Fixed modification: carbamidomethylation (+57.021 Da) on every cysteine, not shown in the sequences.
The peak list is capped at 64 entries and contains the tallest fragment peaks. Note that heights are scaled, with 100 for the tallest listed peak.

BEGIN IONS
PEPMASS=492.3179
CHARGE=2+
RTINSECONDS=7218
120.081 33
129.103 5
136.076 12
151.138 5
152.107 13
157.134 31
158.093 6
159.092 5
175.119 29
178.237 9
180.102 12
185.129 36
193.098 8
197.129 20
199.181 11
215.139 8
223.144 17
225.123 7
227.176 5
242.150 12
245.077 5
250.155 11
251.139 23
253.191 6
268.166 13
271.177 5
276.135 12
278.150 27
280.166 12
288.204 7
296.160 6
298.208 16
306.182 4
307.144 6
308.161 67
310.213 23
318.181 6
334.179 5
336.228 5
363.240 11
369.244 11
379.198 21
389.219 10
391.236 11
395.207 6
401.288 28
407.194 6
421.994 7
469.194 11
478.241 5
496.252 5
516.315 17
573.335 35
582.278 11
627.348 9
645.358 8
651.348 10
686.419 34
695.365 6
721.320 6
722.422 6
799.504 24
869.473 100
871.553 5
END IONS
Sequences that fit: {"IAILGFAFK[+4.0251]": "99%"}
Modified residues: a SILAC label on K9
Elemental formula: C50H74[2H]4N10O10
Monoisotopic mass: 982.6153 Da
Mass error: +6.0 ppm
Matched intensity: 27%
Backbone bonds with an ion: 6 of 8
Observed mass: 982.621 Da
Annotated peaks:
- 151.138: y1
- 369.244: y3
- 516.315: y4
- 573.335: y5
- 799.504: y7
- 185.129: b2
- 686.419: b7
- 157.134: a2
- 276.135: internal-GFA
- 318.181: internal-LGF
- 389.219: internal-LGFA
- 120.081: immonium F

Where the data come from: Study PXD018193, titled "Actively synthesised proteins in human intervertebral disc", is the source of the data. Species of origin: Homo sapiens. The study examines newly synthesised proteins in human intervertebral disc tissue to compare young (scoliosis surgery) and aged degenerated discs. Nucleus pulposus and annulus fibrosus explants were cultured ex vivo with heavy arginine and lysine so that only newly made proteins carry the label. Protease: trypsin. Recorded with HCD fragmentation (instrument: Orbitrap Fusion Lumos).